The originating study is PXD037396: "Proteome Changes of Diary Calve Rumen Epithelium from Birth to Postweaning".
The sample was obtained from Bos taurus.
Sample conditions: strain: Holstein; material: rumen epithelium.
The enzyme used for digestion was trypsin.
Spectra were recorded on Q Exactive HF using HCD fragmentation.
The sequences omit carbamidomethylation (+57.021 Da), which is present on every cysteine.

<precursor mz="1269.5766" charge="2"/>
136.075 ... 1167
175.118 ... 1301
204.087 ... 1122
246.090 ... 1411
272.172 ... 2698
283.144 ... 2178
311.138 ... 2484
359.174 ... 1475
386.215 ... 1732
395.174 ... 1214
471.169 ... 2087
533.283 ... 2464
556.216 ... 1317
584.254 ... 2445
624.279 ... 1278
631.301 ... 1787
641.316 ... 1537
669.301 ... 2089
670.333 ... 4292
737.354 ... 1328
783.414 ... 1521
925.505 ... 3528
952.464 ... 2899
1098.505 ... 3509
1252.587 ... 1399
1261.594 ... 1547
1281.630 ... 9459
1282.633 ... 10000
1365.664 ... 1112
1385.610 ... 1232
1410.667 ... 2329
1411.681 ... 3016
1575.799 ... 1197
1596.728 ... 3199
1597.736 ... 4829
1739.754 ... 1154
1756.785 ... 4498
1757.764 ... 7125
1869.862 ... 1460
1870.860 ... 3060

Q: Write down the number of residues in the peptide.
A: A total of 22 residues.

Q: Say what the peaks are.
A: {"y1 +R": 175.12, "y2 +P": 272.17, "y3 +N": 386.22, "y4 +F": 533.28, "y5 +H": 670.33, "y6 +L": 783.41, "y8 +AA": 925.51, "y12": 1281.63, "y12++": 641.32, "y13 +E": 1410.67, "y15 +GE": 1596.73, "y16 +C": 1756.79, "y17 +L": 1869.86, "b2 +FY": 311.14, "b4 +MN": 556.22, "b5 +L": 669.30, "y16-NH3": 1739.75, "a2": 283.14, "internal MN": 246.09, "internal MNL": 359.17, "immonium Y": 136.08, "y12 isotope": 1282.63, "y13 isotope": 1411.68, "y15 isotope": 1597.74, "y17 isotope": 1870.86}

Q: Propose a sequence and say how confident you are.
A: FYMNLLCGEEPGSDAALHFNPR
Assignment confidence: almost certain, 99%
Alternatives: none

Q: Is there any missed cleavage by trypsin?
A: No missed sites.